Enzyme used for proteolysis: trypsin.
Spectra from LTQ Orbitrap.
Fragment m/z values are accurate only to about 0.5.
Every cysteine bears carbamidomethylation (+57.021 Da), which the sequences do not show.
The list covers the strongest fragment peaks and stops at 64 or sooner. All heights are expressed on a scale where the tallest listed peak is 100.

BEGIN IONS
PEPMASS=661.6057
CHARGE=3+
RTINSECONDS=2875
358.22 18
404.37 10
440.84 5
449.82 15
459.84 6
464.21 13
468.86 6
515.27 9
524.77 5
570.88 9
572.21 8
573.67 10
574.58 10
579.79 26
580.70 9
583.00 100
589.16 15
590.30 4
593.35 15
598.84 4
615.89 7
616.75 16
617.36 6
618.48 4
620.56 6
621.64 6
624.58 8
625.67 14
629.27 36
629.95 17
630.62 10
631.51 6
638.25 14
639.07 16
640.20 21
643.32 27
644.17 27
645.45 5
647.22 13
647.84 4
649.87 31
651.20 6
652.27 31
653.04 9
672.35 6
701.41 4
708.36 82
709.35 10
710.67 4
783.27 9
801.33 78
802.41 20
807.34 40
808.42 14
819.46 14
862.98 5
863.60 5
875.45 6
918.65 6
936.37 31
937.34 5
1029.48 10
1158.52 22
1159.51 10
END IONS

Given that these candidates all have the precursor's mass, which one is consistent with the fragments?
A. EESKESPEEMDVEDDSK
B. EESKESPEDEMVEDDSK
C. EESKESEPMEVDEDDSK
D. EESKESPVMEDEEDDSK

Candidate C, EESKESEPMEVDEDDSK. Matched fragment ions of the b and y series: 11 for A, 9 for B, 15 for C and 10 for D.

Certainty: 99%
Marked peaks:
404.37	y7²⁺
449.82	b8-H2O²⁺
459.84	y8-H2O²⁺
464.21	y4
468.86	y8²⁺
515.27	b9-H2O²⁺
579.79	b10-H2O²⁺
583.00	y10²⁺
589.16	b10²⁺
593.35	y5
629.27	b11-H2O²⁺
638.25	b11²⁺ or y11-H2O²⁺
647.22	y11²⁺
672.35	b6-H2O
708.36	y6
709.35	y6 M+1
801.33	b7-H2O
807.34	y7
808.42	y7 M+1
819.46	b7 or y14²⁺
862.98	y15²⁺
875.45	b15²⁺
936.37	y8
937.34	y8 M+1
1029.48	b9-H2O
1158.52	b10-H2O
1159.51	b10-H2O M+1